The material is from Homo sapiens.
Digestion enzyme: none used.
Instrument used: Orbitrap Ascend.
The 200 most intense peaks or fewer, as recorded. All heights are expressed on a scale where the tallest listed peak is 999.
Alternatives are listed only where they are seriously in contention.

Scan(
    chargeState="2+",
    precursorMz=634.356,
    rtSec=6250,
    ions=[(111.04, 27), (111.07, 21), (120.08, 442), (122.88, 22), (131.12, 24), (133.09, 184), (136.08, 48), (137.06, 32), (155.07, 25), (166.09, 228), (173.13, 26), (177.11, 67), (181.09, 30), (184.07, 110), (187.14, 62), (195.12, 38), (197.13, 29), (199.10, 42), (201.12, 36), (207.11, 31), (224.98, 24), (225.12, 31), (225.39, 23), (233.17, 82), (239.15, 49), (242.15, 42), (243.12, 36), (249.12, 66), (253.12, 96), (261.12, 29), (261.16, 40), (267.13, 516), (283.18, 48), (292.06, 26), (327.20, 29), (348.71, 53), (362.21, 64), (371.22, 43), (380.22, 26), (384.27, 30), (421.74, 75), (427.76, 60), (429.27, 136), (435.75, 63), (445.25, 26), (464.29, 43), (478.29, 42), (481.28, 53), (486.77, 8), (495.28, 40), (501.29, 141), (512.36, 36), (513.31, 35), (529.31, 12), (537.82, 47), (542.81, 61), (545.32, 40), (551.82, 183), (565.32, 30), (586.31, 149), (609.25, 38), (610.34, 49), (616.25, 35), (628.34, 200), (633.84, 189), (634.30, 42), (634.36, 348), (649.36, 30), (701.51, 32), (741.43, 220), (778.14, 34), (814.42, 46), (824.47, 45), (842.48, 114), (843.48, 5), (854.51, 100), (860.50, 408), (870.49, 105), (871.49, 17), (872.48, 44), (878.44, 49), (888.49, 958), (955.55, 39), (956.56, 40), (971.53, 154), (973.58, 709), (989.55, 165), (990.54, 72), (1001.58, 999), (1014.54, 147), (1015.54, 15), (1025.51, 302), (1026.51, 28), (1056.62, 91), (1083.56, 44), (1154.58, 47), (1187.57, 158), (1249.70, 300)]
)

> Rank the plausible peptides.
RKVEDLFLTF
Est. probability: 99%

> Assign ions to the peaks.
ion	m/z
immonium F	120.08
y1	166.09
LF-CO internal	233.17
y2-H2O	249.12
LF internal	261.16
y2	267.13
y3-H2O	362.21
y3	380.22
b3	384.27
b7-H2O^2	435.75
b8^2	501.29
b4	513.31
b9-H2O^2	542.81
b9^2	551.82
b5-H2O	610.34
b5	628.34
precursor^2	634.36
b6	741.43
a7	860.50
b7-H2O	870.49
b7-H2O+i	871.49
b7	888.49
a8	973.58
b8	1001.58
Another precursor seems to contribute: IQFRLPDGSSF [z=2] - b2 242.15, y2 253.12, b4 545.32, y6 609.25, b9 1014.54, y9 1025.51